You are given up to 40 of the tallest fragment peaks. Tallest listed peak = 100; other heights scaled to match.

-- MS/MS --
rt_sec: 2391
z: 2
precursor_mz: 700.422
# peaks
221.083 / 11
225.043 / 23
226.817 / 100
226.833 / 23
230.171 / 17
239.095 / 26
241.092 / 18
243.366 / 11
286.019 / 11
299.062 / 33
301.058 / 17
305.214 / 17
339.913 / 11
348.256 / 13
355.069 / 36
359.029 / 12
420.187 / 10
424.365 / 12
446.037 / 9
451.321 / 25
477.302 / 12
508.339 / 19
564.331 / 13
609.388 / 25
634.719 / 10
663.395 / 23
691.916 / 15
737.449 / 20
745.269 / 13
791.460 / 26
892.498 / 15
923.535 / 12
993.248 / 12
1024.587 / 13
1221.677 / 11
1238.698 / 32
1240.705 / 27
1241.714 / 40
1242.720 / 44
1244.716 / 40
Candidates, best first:
- (tmtpro)-ATSVQTGK(tmtpro)	very high
Molecular formula: C48[13C]14H108N12[15N]4O19
Calculated monoisotopic mass: 1398.8328 Da
Bonds covered: 7 of 7
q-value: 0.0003
Residues whose order the peaks leave open: none
Explained peaks:
791.460: b5
451.321: y1
609.388: y3
663.395: b4
737.449: y4
508.339: y2
305.214: whole tag
892.498: b6
691.916: p-NH3++
1024.587: y7
564.331: b3
348.256: a1
477.302: b2
923.535: y6

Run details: Proteolytic enzyme: trypsin. For these measurements the instrument was Orbitrap Fusion Lumos.